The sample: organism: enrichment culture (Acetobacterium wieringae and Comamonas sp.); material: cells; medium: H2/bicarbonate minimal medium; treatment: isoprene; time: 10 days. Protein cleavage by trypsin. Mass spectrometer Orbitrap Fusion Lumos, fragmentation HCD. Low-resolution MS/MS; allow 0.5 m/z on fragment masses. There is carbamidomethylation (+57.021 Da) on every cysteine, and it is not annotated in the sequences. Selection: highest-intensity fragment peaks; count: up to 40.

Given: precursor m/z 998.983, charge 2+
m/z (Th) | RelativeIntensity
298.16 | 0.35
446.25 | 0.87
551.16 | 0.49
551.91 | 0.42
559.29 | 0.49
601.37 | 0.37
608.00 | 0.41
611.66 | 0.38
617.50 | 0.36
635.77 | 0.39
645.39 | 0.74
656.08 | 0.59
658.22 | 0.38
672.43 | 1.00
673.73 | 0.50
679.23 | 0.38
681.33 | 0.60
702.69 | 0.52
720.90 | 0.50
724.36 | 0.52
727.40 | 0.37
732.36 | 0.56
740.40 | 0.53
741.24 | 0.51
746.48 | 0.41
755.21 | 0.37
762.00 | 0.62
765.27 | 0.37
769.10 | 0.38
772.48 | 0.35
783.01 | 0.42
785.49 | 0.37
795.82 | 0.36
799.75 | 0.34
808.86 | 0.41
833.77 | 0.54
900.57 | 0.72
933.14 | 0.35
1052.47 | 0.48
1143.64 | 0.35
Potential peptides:
1. (pyro)-QWQENADEIEVLLNQGK, probability 90%
Modified residues: cyclisation to pyroglutamate on the N-terminus | Molecular formula: C87H133N23O31 | Calculated mass: 1995.9538 Da | Bond coverage: 6 of 16 | Measured neutral mass: 1995.951 Da
Fragment ions:
* 672.43 = y6+
* 446.25 = y4+
* 900.57 = y8+
* 740.40 = b6+
* 559.29 = y5+
* 298.16 = b2+